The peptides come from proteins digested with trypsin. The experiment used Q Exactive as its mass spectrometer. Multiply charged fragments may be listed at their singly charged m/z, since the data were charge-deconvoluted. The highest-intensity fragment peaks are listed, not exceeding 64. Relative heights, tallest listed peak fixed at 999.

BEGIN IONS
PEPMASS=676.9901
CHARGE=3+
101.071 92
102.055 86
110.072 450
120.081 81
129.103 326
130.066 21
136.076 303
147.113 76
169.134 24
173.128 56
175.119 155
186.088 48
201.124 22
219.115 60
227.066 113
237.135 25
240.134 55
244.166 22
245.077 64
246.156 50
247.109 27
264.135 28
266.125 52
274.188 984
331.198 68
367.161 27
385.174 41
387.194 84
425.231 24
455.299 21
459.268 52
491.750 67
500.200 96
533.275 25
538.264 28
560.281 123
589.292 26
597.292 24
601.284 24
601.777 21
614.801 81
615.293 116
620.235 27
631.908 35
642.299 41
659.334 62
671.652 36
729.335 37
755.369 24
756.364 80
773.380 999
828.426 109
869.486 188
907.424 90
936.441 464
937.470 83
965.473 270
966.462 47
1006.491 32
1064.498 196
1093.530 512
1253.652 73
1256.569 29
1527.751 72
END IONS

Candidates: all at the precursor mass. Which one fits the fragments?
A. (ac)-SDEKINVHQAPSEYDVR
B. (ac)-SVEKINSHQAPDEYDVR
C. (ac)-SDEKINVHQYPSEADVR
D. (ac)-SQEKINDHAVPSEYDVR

Option C, (ac)-SDEKINVHQYPSEADVR.

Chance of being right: 99%
Labelled peaks: 175.119 (y1), 274.188 (y2), 589.292 (y5), 773.380 (y7), 387.194 (y7²⁺), 936.441 (y8), 1064.498 (y9), 601.284 (y10²⁺), 1527.751 (y13), 245.077 (b2), 615.293 (b5), 729.335 (b6), 965.473 (b8), 1093.530 (b9), 755.369 (y7-H2O), 756.364 (y7-NH3), 642.299 (y11-NH3²⁺), 227.066 (b2-H2O), 597.292 (b5-H2O), 538.264 (b9-H2O²⁺), 102.055 (a1), 937.470 (a8), 237.135 (int. VH), 266.125 (int. HQ), 385.174 (int. PSEA), 455.299 (int. KINV), 500.200 (int. PSEAD), 101.071 (immonium Q), 110.072 (immonium H), 136.076 (immonium Y)